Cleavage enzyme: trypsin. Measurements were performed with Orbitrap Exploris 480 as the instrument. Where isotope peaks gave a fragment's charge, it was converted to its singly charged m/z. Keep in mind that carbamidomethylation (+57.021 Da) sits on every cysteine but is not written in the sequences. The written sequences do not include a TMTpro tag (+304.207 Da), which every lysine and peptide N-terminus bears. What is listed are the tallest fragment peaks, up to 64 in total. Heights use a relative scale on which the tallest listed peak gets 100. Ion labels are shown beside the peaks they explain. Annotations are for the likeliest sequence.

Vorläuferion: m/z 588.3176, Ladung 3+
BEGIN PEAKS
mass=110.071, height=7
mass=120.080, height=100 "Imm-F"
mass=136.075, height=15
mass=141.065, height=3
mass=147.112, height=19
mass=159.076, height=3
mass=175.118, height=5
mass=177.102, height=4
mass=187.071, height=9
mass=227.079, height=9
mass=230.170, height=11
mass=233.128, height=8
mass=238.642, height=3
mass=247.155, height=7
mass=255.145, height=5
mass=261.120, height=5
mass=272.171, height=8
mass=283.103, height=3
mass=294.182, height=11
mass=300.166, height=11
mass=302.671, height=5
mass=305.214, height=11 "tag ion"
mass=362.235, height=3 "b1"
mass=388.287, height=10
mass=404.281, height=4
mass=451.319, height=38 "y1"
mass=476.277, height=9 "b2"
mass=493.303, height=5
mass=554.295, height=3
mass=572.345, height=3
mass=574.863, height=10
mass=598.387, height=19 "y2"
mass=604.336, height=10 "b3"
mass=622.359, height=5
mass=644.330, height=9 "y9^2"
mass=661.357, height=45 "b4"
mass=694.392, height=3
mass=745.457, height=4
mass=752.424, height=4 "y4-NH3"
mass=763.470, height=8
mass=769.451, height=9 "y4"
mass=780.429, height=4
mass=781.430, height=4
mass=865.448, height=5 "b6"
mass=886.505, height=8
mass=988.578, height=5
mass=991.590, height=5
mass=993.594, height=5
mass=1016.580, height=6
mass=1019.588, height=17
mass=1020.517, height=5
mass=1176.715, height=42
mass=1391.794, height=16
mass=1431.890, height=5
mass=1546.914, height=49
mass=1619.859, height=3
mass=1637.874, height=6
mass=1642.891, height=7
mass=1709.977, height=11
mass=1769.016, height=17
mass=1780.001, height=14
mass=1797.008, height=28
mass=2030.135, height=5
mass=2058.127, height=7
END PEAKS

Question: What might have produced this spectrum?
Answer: GNQGFGEGNFK, 99%

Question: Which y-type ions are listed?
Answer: y1, y2, y4 and y9.